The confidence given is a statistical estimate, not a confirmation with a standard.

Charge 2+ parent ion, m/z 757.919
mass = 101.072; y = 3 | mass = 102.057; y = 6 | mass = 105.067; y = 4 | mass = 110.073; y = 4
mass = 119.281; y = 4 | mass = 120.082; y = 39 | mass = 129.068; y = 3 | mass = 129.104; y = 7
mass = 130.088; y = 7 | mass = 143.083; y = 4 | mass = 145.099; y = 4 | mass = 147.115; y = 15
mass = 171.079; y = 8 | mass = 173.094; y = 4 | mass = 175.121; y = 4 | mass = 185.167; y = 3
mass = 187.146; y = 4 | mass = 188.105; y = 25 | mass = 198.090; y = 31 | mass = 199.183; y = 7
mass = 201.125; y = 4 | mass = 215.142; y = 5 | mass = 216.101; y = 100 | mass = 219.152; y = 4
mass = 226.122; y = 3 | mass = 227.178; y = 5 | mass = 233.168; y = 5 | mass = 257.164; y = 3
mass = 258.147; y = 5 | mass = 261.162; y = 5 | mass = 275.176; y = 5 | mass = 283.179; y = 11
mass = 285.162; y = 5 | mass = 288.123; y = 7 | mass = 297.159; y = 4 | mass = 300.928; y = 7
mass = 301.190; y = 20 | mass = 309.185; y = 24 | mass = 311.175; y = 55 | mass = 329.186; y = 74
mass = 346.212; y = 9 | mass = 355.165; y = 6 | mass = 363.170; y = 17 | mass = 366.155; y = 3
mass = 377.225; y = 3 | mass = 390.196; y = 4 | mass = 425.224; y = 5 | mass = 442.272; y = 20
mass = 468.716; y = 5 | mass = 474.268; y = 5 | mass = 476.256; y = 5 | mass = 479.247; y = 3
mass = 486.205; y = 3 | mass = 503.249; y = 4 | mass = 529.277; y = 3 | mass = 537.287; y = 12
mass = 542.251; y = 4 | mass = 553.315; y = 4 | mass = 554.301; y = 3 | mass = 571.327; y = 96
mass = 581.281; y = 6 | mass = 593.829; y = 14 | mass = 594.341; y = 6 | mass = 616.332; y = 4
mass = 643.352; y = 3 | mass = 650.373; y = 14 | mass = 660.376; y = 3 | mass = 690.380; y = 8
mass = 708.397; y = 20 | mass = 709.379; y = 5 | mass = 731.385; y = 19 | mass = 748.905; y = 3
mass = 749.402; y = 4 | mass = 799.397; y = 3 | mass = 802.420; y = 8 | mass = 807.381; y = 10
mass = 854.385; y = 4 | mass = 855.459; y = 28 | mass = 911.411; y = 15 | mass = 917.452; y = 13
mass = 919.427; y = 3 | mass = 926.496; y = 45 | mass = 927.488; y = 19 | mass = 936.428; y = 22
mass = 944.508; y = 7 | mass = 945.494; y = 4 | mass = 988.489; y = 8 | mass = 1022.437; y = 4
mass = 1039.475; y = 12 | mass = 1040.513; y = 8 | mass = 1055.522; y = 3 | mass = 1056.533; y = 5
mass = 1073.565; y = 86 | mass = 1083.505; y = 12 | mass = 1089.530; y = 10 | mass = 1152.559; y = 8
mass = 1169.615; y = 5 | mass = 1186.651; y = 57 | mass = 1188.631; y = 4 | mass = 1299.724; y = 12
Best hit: NTIIFAFHPQAQK, probability 0.99
PTMs: none | Formula: C71H107N19O18 | Share of listed intensity explained: 68% | Cleavages seen: 10 of 12 | From protein: Aldehyde-alcohol dehydrogenase (adhE, A0AB35G039) | Protein's organism: Leuconostoc gelidum | Order not fixed by the main ion series: N1-T2, F7-H8
Assignments:
b2: 216.10
y5: 571.33
y9: 1073.57
b3: 329.19
y10: 1186.65
b3-H2O: 311.18
y8: 926.50
F immonium: 120.08
b2-H2O: 198.09
y7: 855.46
a2: 188.11
b4: 442.27
a3: 301.19
b8-NH3: 927.49
y1: 147.12
y11²⁺: 650.37
y10²⁺: 593.83
y9²⁺: 537.29
y3: 346.21
internal II-CO: 199.18
y1-H2O: 129.10
b8: 944.51
y1-NH3: 130.09
y2-NH3: 258.15
internal IF-CO: 233.17
internal TI: 215.14
y2: 275.18
internal II: 227.18
b10: 1169.62
y4: 474.27
internal IF: 261.16
y9-NH3: 1056.53
precursor-NH3²⁺: 749.40
H immonium: 110.07
internal FAFH: 503.25
internal TI-CO: 187.15
internal PQA: 297.16
b6-NH3: 643.35
y2-H2O: 257.16
y5-NH3: 554.30
b6: 660.38
internal PQ: 226.12
Q immonium: 101.07
Likely interfering peptide: NNHIDNVEFVTADAPEQMVK (3+, m/z 757.70): b3 366.16, y3 377.23, y6 731.39, y7 802.42, b7 807.38, y8 917.45, b8 936.43, y9 988.49, b9 1083.51, y10 1089.53

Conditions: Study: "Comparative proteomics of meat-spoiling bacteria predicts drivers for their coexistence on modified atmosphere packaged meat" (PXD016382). Conditions of this sample: material: bacterial cells; medium: meat simulation medium; time: exponential growth phase. The digesting enzyme was trypsin. MS instrument: Q Exactive HF-X | fragmentation: HCD.